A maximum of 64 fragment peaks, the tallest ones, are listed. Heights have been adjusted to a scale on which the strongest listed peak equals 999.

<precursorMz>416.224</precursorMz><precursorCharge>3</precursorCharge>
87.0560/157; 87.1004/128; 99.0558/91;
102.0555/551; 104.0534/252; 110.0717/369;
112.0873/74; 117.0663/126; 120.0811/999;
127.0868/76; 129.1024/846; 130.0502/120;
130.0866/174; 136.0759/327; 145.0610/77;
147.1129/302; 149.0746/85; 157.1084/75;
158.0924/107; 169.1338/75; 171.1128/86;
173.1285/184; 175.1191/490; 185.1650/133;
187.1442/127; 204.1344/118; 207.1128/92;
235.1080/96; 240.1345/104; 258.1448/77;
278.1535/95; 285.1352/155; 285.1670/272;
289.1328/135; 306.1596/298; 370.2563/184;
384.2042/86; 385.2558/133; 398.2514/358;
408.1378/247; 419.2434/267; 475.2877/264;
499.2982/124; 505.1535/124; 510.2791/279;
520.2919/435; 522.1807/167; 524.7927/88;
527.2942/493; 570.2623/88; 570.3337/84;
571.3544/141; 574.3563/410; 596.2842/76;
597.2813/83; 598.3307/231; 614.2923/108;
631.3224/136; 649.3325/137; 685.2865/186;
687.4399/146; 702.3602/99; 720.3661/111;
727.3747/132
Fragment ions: y1 +R (175.1191) | y2 +M (306.1596) | y3 +L (419.2434) | y4 +T (520.2919) | y5 +E (649.3325) | y6 +A (720.3661) | b2 +RQ (285.1670) | b3 +L (398.2514) | b4 +E (527.2942) | b5 +A (598.3307) | b6 +E (727.3747) | y1-H2O (157.1084) | y1-NH3 (158.0924) | y2-NH3 (289.1328) | y5-H2O (631.3224) | y6-H2O (702.3602) | a3 (370.2563) | a4 (499.2982) | a5 (570.3337) | E immonium (102.0555) | M immonium (104.0534) | R-NH3 immonium (112.0873)
Match: RQLEAETLMR, probability 99%
Theoretical neutral mass: 1245.6500 Da
Matched intensity: 39%
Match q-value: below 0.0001
Taxon: Dicentrarchus labrax
Measured neutral mass: 1245.650 Da
Order taken from the database: R1-Q2

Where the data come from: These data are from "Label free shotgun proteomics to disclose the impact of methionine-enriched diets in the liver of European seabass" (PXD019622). Sample origin: Dicentrarchus labrax. Sample details: material: liver; time: 85 days of feeding. The peptides result from digestion with trypsin. Spectrometer: Q Exactive.